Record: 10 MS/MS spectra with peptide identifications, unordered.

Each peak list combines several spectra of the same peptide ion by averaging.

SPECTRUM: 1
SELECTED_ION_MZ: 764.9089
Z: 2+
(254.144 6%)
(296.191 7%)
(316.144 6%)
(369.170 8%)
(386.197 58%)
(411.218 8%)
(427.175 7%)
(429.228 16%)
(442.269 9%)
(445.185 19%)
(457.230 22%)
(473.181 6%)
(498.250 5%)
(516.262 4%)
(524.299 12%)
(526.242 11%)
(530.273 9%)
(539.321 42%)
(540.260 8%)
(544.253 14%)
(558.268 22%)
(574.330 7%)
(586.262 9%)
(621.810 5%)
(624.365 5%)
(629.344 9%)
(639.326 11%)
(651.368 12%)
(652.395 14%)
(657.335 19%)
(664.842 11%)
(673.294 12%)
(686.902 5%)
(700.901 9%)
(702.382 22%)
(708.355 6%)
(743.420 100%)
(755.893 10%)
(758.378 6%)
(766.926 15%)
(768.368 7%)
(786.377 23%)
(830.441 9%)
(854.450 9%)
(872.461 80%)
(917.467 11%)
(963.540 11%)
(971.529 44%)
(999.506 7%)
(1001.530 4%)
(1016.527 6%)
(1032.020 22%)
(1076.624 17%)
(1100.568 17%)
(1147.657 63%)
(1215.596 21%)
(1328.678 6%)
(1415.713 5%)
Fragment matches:
mz,ion
743.420,y7
872.461,y8
971.529,y9
786.377,b7
457.230,internal LDEV
558.268,b5
1215.596,y11
445.185,internal SLDE
657.335,b6
1100.568,y10
429.228,b4
664.842,y12++
639.326,b6-H2O
755.893,parent-H2O++
854.450,y8-H2O
530.273,a5
629.344,y6-NH3
411.218,b4-H2O
540.260,b5-H2O
296.191,b3-H2O
768.368,b7-H2O
1328.678,y12
708.355,y13++
316.144,internal SLD
758.378,a7
473.181,internal DEVE
498.250,internal PASEI
1415.713,y13
Best hit: ISLDEVEPASEIVK
Reliability: 99%
Order not shown by the fragments: P8-K14

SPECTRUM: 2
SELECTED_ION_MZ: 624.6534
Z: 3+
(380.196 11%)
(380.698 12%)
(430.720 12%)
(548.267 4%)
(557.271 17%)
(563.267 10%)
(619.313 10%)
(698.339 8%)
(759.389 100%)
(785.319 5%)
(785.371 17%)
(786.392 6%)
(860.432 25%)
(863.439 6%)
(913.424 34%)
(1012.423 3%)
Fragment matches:
mz,ion
759.389,y8
913.424,b9
860.432,y9
557.271,b11++
785.371,b8
430.720,y9++
380.196,y8++
563.267,y6
698.339,b7
548.267,b11-H2O++
Best hit: KPANEASSQVTPVANSSGK
Reliability: 90%
Order not shown by the fragments: K1-S7, P12-V13, A14-K19

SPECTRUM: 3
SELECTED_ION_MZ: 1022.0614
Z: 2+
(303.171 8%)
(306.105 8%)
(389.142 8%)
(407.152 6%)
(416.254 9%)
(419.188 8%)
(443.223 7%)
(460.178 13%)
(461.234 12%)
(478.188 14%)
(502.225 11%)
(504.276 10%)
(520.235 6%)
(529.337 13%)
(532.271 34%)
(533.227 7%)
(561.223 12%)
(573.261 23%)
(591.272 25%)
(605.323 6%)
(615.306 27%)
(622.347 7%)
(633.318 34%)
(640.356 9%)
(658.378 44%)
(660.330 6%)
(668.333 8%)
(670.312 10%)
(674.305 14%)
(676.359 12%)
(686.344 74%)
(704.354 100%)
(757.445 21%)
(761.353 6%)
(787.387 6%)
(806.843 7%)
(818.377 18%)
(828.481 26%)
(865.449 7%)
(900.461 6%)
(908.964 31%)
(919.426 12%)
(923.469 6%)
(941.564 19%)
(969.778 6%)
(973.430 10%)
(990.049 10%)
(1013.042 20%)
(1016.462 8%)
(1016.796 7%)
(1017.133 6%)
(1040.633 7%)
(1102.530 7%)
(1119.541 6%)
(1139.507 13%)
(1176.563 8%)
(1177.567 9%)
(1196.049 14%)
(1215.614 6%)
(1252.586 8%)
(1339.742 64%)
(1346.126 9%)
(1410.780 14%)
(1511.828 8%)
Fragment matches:
mz,ion
704.354,b7
686.344,b7-H2O
1339.742,y12
658.378,y5
633.318,b6
532.271,b5
908.964,y17++
615.306,b6-H2O
828.481,y7
757.445,y6
1013.042,parent-H2O++
941.564,y8
1410.780,y13
529.337,y4
676.359,a7
461.234,b4
990.049,parent-CH4SO++
504.276,a5
416.254,y3
640.356,b7-CH4SO
306.105,internal SM(ox)A
303.171,y2
1511.828,y14
419.188,internal ISM(ox)A
443.223,b4-H2O
1040.633,y9
1102.530,b11
865.449,y16++
407.152,internal SM(ox)AT
605.323,a6
1215.614,b12
900.461,y17-NH3++
Best hit: IISM(ox)ATAPSDVLAVELLQR
Reliability: 99%
Order not shown by the fragments: P8-D10, Q18-R19

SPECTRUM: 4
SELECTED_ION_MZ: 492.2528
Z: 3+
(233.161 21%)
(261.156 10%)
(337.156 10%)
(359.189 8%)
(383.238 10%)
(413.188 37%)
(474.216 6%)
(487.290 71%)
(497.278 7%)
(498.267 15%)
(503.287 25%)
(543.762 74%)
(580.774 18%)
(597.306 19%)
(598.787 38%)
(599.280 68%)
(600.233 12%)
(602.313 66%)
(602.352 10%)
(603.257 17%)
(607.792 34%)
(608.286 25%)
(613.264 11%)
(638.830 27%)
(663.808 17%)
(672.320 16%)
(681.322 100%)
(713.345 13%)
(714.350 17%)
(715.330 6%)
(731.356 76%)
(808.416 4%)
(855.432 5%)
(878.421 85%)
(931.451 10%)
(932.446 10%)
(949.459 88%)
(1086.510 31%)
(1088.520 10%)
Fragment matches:
mz,ion
681.322,y11++
949.459,y8
878.421,y7
731.356,y6
543.762,y9++
487.290,y4
599.280,y10-NH3++
602.313,y5
598.787,y10-H2O++
413.188,internal FQH
607.792,y10++
1086.510,y9
608.286,y10++ iso1
233.161,a2
597.306,b5
672.320,y11-H2O++
713.345,y6-H2O
932.446,y8-H2O iso1
261.156,b2
383.238,y3-NH3
931.451,y8-H2O
337.156,internal QHA
Best hit: LFQHAFEDSRPK
Reliability: 99%
Order not shown by the fragments: S9-K12

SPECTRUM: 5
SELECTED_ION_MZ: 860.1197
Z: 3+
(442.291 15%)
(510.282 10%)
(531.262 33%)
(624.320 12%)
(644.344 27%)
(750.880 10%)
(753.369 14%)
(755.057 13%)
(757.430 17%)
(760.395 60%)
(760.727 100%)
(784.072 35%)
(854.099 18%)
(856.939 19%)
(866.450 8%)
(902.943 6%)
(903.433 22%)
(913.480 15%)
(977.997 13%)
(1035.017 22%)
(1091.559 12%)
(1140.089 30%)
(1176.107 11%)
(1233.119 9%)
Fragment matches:
mz,ion
760.727,y19+++ iso1
760.395,y19+++
784.072,y20+++
531.262,y4
1140.089,y19++
644.344,y5
1035.017,y17++
856.939,y14++
854.099,parent-H2O+++
757.430,y6
913.480,y15++
753.369,b7
977.997,y16++
624.320,b6
1091.559,y18++
510.282,b5
1233.119,y21++
866.450,b8
902.943,b16-NH3++
Best hit: LDAPLNEINVHVYQNTILPMQR
Reliability: 90%
Order not shown by the fragments: N9-T16, P19-R22

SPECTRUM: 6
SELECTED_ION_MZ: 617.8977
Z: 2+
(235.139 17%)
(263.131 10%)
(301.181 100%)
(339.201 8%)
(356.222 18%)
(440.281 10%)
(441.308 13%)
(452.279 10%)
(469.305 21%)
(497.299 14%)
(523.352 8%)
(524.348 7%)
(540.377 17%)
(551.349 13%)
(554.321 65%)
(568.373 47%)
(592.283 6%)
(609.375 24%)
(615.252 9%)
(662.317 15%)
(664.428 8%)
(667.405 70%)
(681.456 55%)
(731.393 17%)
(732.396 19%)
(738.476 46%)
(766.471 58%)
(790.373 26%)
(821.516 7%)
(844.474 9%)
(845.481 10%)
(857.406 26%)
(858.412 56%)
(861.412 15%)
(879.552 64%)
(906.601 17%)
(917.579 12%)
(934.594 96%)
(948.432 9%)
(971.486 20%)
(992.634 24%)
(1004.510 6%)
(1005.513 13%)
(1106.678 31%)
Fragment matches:
mz,ion
301.181,y3
934.594,b9
667.405,y7
554.321,y6
879.552,y9
766.471,y8
681.456,b6
568.373,b5
738.476,b7
1106.678,y11
992.634,y10
609.375,parent-NH3++
469.305,b4
356.222,b3
906.601,a9
540.377,a5
497.299,y5
441.308,a4
551.349,b5-NH3
440.281,y9++
452.279,b4-NH3
339.201,b3-NH3
664.428,b6-NH3
Best hit: KNILVIGPVPGK
Reliability: 99%
From protein: Cytochrome f (petA, P46617)
Order not shown by the fragments: P8-V9, P10-K12

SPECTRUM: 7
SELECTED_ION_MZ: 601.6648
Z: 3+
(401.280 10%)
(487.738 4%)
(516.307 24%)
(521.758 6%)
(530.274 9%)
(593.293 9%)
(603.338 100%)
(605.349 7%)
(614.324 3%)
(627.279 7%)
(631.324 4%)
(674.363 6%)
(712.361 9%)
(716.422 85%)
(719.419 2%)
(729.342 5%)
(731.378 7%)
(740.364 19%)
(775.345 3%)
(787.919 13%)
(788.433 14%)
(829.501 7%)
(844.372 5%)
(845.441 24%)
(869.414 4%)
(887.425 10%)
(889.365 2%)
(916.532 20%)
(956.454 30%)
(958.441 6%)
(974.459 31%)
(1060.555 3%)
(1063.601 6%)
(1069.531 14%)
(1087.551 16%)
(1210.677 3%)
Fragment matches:
mz,ion
603.338,y5
716.422,y6
974.459,b8
956.454,b8-H2O
845.441,y14++
516.307,y4
916.532,y8
740.364,b6
1087.551,b9
788.433,y13++ iso1
1069.531,b9-H2O
787.919,y13++
887.425,b7
401.280,y3
593.293,b5
712.361,a6
829.501,y7
731.378,y12++
1063.601,y9
674.363,y11++
487.738,b8++
869.414,b7-H2O
1210.677,y10
Best hit: IDINHFFSILSDIIR
Reliability: 99%
Order not shown by the fragments: I13-R15

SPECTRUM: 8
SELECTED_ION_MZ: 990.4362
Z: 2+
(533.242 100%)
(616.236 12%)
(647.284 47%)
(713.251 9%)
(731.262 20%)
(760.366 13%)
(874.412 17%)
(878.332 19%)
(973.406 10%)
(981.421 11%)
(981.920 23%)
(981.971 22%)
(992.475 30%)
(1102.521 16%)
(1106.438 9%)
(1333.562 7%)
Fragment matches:
mz,ion
533.242,y4
647.284,y5
981.920,parent-NH3++
731.262,b6
878.332,b7
874.412,y7
1102.521,y9
760.366,y6
616.236,b5
981.421,parent-H2O++
973.406,b8-H2O
713.251,b6-H2O
1106.438,b9
1333.562,b11
Best hit: LEEDEDFLDNLNPC(cam)TR
Reliability: 90%
Order not shown by the fragments: L1-E5, L8-D9, P13-R16

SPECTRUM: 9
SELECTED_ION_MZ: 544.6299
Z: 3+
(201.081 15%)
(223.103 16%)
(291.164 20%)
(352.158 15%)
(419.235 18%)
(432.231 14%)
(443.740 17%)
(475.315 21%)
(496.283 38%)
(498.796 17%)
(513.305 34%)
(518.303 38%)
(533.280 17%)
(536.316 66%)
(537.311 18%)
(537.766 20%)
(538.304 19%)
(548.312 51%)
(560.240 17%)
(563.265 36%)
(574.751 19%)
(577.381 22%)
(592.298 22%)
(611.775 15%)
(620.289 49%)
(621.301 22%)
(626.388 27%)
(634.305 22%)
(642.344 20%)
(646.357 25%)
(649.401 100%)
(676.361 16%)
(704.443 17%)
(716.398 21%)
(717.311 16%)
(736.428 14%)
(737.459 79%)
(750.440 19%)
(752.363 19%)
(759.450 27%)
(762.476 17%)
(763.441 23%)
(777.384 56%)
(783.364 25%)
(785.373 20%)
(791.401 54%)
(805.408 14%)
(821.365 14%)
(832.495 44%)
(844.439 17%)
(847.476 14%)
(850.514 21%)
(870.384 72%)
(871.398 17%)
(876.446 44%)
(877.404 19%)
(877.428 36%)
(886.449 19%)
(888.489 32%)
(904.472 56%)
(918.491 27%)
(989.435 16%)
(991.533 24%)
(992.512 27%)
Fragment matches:
mz,ion
649.401,b6
870.384,y9
536.316,b5
620.289,y7
518.303,b5-H2O
563.265,y6
783.364,y8
621.301,y7 iso1
537.311,b5 iso1
419.235,b4-H2O
762.476,b7
871.398,y9 iso1
Best hit: IHVSVILSYGSASGNK
Reliability: 90%
Order not shown by the fragments: I1-V5, S11-K16

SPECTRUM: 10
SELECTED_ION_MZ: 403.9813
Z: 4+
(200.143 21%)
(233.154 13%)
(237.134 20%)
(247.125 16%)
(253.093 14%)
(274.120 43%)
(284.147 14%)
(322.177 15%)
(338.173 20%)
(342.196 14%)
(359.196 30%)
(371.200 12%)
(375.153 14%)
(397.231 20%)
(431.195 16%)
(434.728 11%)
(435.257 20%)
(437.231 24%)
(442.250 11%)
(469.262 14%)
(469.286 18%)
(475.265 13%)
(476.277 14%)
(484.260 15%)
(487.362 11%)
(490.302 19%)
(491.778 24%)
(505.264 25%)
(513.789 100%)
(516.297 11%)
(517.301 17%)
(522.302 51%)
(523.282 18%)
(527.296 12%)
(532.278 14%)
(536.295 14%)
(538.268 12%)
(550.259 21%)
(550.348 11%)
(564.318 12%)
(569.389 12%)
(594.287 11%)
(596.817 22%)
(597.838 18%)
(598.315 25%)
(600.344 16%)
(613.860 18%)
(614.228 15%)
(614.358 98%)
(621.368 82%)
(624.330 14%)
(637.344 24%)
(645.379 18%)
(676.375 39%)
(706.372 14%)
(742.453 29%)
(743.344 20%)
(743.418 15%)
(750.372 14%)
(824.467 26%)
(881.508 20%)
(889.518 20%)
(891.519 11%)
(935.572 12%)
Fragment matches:
mz,ion
513.789,y8++
614.358,y5
274.120,b2
359.196,a3
742.453,y6
505.264,y8-NH3++
596.817,b10-NH3++
338.173,internal TVH
889.518,y7
613.860,y10++
517.301,y4
706.372,b6-H2O
371.200,internal LWA
Best hit: IC(cam)LTVHFKPLWAK
Reliability: 99%
Order not shown by the fragments: I1-C2, T4-V5, L10-K13

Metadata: Species sampled: Zea mays. Dissociation method: CID.